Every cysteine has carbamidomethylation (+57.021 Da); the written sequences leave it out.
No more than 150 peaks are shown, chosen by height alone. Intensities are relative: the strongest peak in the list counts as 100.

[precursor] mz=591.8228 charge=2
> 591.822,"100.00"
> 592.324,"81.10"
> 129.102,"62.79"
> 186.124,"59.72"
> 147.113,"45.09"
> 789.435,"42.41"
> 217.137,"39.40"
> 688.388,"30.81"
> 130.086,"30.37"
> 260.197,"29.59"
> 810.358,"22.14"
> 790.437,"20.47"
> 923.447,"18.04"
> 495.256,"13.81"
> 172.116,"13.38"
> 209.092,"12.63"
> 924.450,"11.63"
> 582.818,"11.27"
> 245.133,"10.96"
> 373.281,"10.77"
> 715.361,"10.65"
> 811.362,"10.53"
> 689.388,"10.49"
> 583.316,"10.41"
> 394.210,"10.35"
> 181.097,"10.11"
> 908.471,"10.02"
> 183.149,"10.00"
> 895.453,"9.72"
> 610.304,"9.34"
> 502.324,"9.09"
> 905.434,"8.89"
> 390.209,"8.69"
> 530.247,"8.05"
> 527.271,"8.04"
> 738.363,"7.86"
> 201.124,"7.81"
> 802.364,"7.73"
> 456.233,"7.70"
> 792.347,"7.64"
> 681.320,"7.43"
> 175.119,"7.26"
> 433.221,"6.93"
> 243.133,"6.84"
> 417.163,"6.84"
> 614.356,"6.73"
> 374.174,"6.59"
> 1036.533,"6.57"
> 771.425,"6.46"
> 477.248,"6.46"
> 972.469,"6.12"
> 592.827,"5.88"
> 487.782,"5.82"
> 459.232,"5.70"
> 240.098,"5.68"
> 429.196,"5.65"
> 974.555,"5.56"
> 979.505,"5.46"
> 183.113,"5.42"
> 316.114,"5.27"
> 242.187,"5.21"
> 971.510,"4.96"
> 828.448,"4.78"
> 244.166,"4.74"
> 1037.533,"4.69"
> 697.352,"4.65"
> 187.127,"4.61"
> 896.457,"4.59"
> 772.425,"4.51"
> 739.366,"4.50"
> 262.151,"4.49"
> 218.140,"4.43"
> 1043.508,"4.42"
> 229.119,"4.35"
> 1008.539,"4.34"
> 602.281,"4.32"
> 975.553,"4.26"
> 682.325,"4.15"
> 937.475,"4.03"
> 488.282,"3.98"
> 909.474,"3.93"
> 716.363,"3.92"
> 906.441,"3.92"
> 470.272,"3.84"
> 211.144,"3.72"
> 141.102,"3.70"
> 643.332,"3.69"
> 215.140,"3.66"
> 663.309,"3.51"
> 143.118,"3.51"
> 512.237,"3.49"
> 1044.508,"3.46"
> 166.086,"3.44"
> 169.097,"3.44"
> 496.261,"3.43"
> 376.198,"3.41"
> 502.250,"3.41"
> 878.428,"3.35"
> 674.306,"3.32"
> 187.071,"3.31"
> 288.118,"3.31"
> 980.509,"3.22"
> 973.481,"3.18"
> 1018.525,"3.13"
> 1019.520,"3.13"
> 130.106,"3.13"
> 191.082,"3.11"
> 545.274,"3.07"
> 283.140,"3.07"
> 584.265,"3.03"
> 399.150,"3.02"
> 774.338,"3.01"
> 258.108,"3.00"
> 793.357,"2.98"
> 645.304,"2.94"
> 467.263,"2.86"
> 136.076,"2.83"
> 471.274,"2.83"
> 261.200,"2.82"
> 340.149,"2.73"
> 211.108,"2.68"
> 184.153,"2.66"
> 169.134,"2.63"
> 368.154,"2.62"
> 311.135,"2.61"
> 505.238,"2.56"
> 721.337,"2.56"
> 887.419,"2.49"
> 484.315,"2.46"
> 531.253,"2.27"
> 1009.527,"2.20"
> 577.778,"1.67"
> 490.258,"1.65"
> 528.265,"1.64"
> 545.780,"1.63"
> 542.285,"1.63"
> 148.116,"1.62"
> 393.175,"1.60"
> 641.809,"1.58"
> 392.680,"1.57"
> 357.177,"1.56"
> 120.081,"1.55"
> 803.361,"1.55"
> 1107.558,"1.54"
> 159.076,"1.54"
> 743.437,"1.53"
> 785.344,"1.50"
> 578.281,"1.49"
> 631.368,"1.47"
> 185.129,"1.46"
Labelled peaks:
  147.11 y1 +K
  260.20 y2 +L
  373.28 y3 +L
  502.32 y4 +E
  631.37 y5 +E
  688.39 y6 +G
  789.44 y7 +T
  974.56 y9 +GK
  487.78 y9²⁺
  209.09 b2 +(pyro)-QP
  394.21 b4 +GK
  495.26 b5 +T
  681.32 b7 +GE
  810.36 b8 +E
  923.45 b9 +L
  1036.53 b10 +L
  129.10 y1-H2O
  130.09 y1-NH3
  242.19 y2-H2O
  484.32 y4-H2O
  771.43 y7-H2O
  191.08 b2-H2O
  376.20 b4-H2O
  477.25 b5-H2O
  663.31 b7-H2O
  792.35 b8-H2O
  905.43 b9-H2O
  1018.53 b10-H2O
  181.10 a2
  467.26 a5
  895.45 a9
  1008.54 a10
  582.82 p-H2O²⁺
  591.82 p²⁺
  159.08 int(TG)
  186.12 int(GK)
  187.07 int(GE)
  215.14 int(EL-CO)
  243.13 int(EL)
  288.12 int(TGE)
  316.11 int(GEE)
  417.16 int(TGEE)
  429.20 int(GEEL)
  130.11 y1-H2O+i
  148.12 y1+i
  187.13 int(GK)+i
  261.20 y2+i
  488.28 y9²⁺+i
  496.26 b5+i
  583.32 p-H2O²⁺+i
  592.32 p²⁺+i
  592.83 p²⁺+2i
  682.33 b7+i
  689.39 y6+i
  772.43 y7-H2O+i
  790.44 y7+i
  793.36 b8-H2O+i
  811.36 b8+i
  896.46 a9+i
  906.44 b9-H2O+i
  924.45 b9+i
  975.55 y9+i
  1009.53 a10+i
  1019.52 b10-H2O+i
  1037.53 b10+i
Peptide: (pyro)-QPGKTGEELLK
P(correct): 99%
Modified residues: cyclisation to pyroglutamate on the N-terminus
Formula: C52H87N13O18
Calculated mass: 1181.6292 Da
Matched intensity: 68%
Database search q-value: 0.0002
From protein: Small ribosomal subunit protein uS4 (rpsD, P9WH35)
Taxon: Mycobacterium tuberculosis
Neutral mass: 1181.631 Da

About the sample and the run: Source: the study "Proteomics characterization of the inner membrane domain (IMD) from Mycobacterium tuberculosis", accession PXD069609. The sample under study is from Mycobacterium tuberculosis TBR27. Recorded for this sample: material: inner membrane domain fraction; medium: Middlebrook 7H9 with OADC. The sample was digested using trypsin. The peptides were measured on Q Exactive.